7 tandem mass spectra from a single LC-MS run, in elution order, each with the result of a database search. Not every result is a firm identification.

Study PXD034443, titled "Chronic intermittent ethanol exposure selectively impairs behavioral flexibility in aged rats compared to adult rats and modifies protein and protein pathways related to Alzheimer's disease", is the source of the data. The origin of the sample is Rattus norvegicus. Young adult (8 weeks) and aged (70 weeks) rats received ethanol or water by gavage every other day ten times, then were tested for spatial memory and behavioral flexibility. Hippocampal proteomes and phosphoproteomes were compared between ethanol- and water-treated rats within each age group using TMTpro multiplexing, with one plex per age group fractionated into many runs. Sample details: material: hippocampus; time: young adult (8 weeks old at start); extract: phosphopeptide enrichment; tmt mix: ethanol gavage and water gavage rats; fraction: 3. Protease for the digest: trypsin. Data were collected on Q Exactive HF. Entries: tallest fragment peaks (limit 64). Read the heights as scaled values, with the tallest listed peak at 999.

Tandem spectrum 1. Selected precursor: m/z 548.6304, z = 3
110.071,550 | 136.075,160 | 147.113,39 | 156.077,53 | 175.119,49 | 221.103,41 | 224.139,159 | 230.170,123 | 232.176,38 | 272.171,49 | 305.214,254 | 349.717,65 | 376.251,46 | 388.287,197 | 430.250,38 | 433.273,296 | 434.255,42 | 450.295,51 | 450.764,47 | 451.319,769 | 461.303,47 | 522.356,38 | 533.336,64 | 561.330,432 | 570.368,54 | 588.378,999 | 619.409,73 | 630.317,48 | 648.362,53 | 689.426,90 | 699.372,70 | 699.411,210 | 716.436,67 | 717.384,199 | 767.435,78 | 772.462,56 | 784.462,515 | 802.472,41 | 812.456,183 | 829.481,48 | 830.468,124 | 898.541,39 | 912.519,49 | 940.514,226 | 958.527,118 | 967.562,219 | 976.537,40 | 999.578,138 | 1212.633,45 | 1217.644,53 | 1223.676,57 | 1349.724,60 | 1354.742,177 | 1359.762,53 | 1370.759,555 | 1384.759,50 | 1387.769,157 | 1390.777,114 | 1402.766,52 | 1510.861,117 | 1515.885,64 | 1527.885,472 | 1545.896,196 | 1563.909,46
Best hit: [+304.2071]-QQSS[+79.9663]LQHK[+304.2071]
Assignment confidence: probable
Close rivals: none found
Calculated monoisotopic mass: 1642.8689 Da | Organism: Rattus norvegicus | Residues the ladder does not order: S4-L5
Peaks accounted for: imm(H) = 110.071, cleaved tag = 305.214, b1 = 433.273, y1 = 451.319, a2 = 533.336, b2 = 561.330, y2-H2O = 570.368, y2 = 588.378, b3 = 648.362, y3-NH3 = 699.411, y3 = 716.436, b4-H3PO4 = 717.384, b5-H3PO4 = 830.468, y5-H3PO4 = 898.541, b6-H3PO4 = 958.527

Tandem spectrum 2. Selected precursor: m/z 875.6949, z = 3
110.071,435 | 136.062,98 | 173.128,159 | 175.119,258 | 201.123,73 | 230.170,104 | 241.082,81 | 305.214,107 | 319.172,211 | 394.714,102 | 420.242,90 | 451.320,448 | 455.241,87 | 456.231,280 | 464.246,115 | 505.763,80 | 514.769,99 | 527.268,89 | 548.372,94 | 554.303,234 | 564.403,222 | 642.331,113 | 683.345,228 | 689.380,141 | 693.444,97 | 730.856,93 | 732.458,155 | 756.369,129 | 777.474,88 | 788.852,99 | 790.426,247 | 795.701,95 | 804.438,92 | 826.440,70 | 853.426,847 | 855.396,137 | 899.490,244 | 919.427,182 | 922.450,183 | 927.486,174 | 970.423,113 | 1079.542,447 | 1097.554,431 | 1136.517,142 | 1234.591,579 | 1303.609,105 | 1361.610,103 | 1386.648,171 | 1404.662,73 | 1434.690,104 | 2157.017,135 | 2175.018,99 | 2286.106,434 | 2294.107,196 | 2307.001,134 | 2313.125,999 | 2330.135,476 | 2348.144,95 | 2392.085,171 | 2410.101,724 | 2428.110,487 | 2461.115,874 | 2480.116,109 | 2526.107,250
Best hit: [+304.2071]-DSLS[+79.9663]THTS[+79.9663]PSQS[+79.9663]PNSVHGSR
Assignment confidence: possible
Close rivals: [+304.2071]-DS[+79.9663]LSTHTS[+79.9663]PSQS[+79.9663]PNSVHGSR - unlikely; [+304.2071]-DSLST[+79.9663]HTS[+79.9663]PSQS[+79.9663]PNSVHGSR - unlikely
These differ only in where the modification sits.
Organism: Rattus norvegicus
Peaks accounted for (first sequence): imm(H) = 110.071, y1 = 175.119, cleaved tag = 305.214, y3 = 319.172, b1 = 420.242, y4 = 456.231, b6-H3PO4^2 = 464.246, b7-H3PO4^2 = 514.769, y6 = 642.331, b4-H3PO4 = 689.380, y7 = 756.369, b5-H3PO4 = 790.426, y8 = 853.426, y9-H3PO4 = 922.450, b6-H3PO4 = 927.486, y12-H3PO4 = 1234.591

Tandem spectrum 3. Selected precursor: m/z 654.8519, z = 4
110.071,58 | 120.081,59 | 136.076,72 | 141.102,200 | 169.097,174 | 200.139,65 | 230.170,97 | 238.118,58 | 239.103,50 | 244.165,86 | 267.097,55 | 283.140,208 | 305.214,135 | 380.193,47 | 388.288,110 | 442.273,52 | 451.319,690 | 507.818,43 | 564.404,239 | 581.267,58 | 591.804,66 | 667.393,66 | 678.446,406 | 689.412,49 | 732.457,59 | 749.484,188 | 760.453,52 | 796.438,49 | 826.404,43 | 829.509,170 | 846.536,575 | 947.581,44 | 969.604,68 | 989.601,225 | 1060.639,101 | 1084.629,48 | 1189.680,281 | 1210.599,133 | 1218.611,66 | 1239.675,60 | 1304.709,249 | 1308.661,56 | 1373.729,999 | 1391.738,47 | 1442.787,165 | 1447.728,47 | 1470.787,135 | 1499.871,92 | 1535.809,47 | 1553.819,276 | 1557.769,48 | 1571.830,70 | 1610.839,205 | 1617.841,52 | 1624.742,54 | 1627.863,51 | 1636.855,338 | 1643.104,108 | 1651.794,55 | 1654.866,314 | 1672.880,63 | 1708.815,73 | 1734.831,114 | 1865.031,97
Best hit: [+304.2071]-HK[+304.2071]DAEN[+0.9840]S[+79.9663]PTTPANLK[+304.2071]
Assignment confidence: probable
Close rivals: none found
Calculated monoisotopic mass: 2615.3778 Da | Residues the ladder does not order: K2-D3, S7-T9
Peaks accounted for: imm(H) = 110.071, int. PA-CO = 141.102, int. PA = 169.097, int. PAN = 283.140, cleaved tag = 305.214, b1 = 442.273, y1 = 451.319, y2 = 564.404, y3 = 678.446, y4-NH3 = 732.457, y4 = 749.484, b9-H2O^2 = 826.404, y5-NH3 = 829.509, y5 = 846.536, y6 = 947.581, b3 = 989.601, b4 = 1060.639, b5 = 1189.680, b6 = 1304.709, b7-H3PO4 = 1373.729, b8-H3PO4 = 1470.787, b9-H3PO4 = 1571.830, b9-H2O = 1651.794, b10-H3PO4 = 1672.880

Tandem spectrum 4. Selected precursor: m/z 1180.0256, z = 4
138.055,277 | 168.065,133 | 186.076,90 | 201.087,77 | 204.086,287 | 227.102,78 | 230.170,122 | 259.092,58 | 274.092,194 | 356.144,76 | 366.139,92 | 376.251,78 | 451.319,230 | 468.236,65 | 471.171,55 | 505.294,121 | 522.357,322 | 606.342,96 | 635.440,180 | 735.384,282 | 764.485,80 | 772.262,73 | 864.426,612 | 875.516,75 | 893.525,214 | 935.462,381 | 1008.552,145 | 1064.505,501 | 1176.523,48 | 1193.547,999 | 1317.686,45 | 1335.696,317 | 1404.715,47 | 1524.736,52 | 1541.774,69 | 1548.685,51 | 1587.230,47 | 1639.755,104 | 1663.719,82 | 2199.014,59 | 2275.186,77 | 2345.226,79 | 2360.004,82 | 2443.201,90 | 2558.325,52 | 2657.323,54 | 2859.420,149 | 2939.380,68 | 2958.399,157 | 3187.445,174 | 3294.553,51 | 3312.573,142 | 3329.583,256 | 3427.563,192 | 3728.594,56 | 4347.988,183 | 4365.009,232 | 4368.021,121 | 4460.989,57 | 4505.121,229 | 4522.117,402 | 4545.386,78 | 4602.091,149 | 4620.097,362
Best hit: [+304.2071]-ARGT[+79.9663]DGSLGNIDDLAQQYADYYNTC[+57.0215]FSDVC[+57.0215]ERMEELR
Assignment confidence: unlikely
Close rivals: [+304.2071]-T[+79.9663]M[+15.9949]EATLQ[+0.9840]TIQDIVTVEDFDVSDC[+57.0215]FQYSNSMES[+79.9663]VK[+304.2071] picked at isotope +1 - unlikely
Peaks accounted for (first sequence): b1 = 376.251, b13-NH3 = 1639.755

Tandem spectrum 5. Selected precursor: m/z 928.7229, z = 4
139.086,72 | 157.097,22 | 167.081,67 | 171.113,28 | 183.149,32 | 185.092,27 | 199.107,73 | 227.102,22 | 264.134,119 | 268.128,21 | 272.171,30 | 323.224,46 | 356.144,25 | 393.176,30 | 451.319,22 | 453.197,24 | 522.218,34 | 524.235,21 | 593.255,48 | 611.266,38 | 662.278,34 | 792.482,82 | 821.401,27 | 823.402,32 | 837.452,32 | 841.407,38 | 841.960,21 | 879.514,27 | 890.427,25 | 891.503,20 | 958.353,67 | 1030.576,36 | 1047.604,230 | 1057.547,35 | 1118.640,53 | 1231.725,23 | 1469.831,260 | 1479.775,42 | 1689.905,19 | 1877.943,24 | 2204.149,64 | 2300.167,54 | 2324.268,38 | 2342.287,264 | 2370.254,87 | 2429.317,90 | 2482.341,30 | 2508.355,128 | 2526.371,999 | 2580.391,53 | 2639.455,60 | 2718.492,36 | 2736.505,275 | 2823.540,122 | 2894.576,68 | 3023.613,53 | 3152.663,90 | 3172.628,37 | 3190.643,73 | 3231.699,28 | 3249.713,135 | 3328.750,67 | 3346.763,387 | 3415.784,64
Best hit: [+304.2071]-TPS[+79.9663]PPEEASPLPSPTASPNHTLAPASPAPVRPR picked at isotope +1
Assignment confidence: unlikely
Close rivals: [+304.2071]-TPSPPEEAS[+79.9663]PLPSPTASPNHTLAPASPAPVRPR picked at isotope +1 - unlikely; [+304.2071]-T[+79.9663]PSPPEEASPLPSPTASPNHTLAPASPAPVRPR picked at isotope +1 - unlikely; [+304.2071]-TPSPPEEASPLPSPT[+79.9663]ASPN[+0.9840]HTLAPASPAPVRPR - unlikely
Peaks accounted for (first sequence): y2 = 272.171, y7 = 792.482, y8 = 879.514, y10-NH3 = 1030.576, y10 = 1047.604, y11 = 1118.640, y12 = 1231.725, y14 = 1469.831, y22-NH3 = 2204.149

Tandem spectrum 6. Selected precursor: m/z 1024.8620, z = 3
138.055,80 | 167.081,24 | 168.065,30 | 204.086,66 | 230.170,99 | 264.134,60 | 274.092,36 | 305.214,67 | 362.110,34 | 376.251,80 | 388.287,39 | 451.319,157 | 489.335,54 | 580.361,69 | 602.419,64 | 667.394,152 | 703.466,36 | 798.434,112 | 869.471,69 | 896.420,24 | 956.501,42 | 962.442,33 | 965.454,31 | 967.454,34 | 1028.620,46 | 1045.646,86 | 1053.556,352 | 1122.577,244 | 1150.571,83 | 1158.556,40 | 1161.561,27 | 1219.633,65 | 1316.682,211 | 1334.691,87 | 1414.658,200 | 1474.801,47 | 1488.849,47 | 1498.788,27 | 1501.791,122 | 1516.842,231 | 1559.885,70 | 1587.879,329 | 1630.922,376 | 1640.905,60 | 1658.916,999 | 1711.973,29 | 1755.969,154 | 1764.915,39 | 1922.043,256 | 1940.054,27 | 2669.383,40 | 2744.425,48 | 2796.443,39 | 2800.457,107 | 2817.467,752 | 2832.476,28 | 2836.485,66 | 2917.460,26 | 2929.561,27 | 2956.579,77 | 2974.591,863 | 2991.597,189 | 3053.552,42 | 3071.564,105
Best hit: [+304.2071]-ALLTWRPTSGEAAPPS[+79.9663]PSAMSEK[+304.2071]
Assignment confidence: confident
Close rivals: none found
Calculated monoisotopic mass: 3071.5648 Da | Residues the ladder does not order: W5-R6, P7-E11, P15-S16
Peaks accounted for: cleaved tag = 305.214, int. PPS[+79.9663] = 362.110, b1 = 376.251, y1 = 451.319, b2 = 489.335, y2 = 580.361, b3 = 602.419, y3 = 667.394, b4 = 703.466, y4 = 798.434, y5 = 869.471, y6 = 956.501, b6-NH3 = 1028.620, b6 = 1045.646, y7 = 1053.556, y8-H3PO4 = 1122.577, y9-H3PO4 = 1219.633, y10-H3PO4 = 1316.682, y10 = 1414.658, a11 = 1488.849, b11 = 1516.842, a12 = 1559.885, b12 = 1587.879, a13 = 1630.922, b13-H2O = 1640.905, b13 = 1658.916, b14 = 1755.969, b16-H3PO4 = 1922.043

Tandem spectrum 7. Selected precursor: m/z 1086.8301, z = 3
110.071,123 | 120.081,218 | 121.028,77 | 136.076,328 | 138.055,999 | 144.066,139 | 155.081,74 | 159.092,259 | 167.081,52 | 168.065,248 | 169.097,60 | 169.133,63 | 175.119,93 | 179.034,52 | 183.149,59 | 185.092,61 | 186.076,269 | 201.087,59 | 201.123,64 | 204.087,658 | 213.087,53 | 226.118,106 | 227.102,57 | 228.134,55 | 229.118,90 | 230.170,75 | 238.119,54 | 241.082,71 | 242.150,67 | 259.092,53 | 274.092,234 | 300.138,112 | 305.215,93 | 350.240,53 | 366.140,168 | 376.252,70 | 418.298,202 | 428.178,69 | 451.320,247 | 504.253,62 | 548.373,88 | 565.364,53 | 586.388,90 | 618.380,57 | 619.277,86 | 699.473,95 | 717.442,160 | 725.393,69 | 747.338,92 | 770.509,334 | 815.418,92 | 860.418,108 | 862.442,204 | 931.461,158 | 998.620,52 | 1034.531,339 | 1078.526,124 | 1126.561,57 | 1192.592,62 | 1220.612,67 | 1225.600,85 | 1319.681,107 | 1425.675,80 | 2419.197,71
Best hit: [+304.2071]-M[+15.9949]LS[+79.9663]EGSVGEVQWEAEFFALQDSNQR picked at isotope +1
Assignment confidence: possible
Close rivals: [+304.2071]-M[+15.9949]LSEGS[+79.9663]VGEVQWEAEFFALQDSNQR picked at isotope +1 - possible
These differ only in where the modification sits.
Organism: Rattus norvegicus
Peaks accounted for (first sequence): imm(F) = 120.081, imm(W) = 159.092, y1 = 175.119, cleaved tag = 305.215, y4 = 504.253, y5 = 619.277, y6 = 747.338, y7 = 860.418, y8 = 931.461, y9 = 1078.526, b9-H3PO4 = 1192.592, y10 = 1225.600, y12 = 1425.675